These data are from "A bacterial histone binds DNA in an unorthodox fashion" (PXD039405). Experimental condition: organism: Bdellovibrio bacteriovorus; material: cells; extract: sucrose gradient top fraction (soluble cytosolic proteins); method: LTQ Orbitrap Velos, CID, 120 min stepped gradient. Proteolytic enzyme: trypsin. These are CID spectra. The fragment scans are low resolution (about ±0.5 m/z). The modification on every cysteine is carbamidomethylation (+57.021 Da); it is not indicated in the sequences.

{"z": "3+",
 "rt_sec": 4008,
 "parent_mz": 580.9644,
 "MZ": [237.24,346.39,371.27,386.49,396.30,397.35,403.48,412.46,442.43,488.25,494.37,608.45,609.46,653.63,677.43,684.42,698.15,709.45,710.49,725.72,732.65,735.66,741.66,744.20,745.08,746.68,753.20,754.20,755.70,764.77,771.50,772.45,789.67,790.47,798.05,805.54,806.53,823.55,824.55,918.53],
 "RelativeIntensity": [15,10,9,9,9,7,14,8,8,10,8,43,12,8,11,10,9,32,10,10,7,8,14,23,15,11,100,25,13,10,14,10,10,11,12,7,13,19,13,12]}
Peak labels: 237.24 b2+, 386.49 b7++, 397.35 y3+, 403.48 y8-H2O++, 412.46 y8++, 494.37 y4+, 608.45 y6+, 609.46 y6+ 13C, 653.63 y12++, 684.42 b6+, 709.45 y7+, 710.49 y7+ 13C, 732.65 b14-H2O++, 741.66 b14++, 753.20 y14++, 771.50 b7+, 798.05 b15++, 805.54 y8-H2O+, 806.53 y8-NH3+, 823.55 y8+, 918.53 b8+
Rank 1: VHAQTFSFNTGGPHIK, secure
PTMs: none
Calculated mass: 1739.8744 Da
Share of listed intensity explained: 63%
Bond coverage: 11 of 15
Organism: Bdellovibrio bacteriovorus
Measured neutral mass: 1739.871 Da
Order taken from the database: V1-H2, A3-Q4, T5-F6